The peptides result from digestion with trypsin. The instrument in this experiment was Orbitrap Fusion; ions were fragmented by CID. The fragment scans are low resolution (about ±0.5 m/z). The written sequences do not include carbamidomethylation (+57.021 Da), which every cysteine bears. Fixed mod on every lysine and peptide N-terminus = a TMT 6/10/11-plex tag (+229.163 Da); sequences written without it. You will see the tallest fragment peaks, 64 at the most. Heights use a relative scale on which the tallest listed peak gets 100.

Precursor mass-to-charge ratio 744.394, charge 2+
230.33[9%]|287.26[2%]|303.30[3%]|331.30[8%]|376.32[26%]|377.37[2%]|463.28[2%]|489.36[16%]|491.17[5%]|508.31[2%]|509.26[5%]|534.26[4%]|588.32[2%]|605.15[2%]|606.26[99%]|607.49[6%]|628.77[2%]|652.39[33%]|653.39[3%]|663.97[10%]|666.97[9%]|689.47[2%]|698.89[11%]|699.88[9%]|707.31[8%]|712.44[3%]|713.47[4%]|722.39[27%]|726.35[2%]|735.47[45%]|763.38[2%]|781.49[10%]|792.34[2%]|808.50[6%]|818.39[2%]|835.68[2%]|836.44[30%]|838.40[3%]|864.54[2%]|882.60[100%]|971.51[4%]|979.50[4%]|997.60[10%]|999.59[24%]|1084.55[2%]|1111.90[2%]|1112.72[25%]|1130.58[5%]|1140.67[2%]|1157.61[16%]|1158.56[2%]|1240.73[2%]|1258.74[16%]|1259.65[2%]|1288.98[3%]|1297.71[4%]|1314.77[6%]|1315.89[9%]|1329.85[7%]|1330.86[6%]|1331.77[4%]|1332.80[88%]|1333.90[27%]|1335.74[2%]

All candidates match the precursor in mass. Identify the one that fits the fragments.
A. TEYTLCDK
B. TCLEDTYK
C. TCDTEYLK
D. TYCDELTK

C fits best. Match counts for b and y ions: 6 for A, 6 for B, 14 for C and 4 for D.

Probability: 0.99
Interpreted peaks: 303.30 = a(1), 331.30 = b(1), 376.32 = y(1), 377.37 = y(1) 13C, 463.28 = a(2), 489.36 = y(2), 491.17 = b(2), 588.32 = b(3)-H2O, 606.26 = b(3), 652.39 = y(3), 653.39 = y(3) 13C, 707.31 = b(4), 735.47 = parent-H2O(2+), 781.49 = y(4), 808.50 = a(5), 818.39 = b(5)-H2O, 836.44 = b(5), 864.54 = y(5)-H2O, 882.60 = y(5), 971.51 = a(6), 979.50 = y(6)-H2O, 997.60 = y(6), 999.59 = b(6), 1112.72 = b(7), 1157.61 = y(7), 1158.56 = y(7) 13C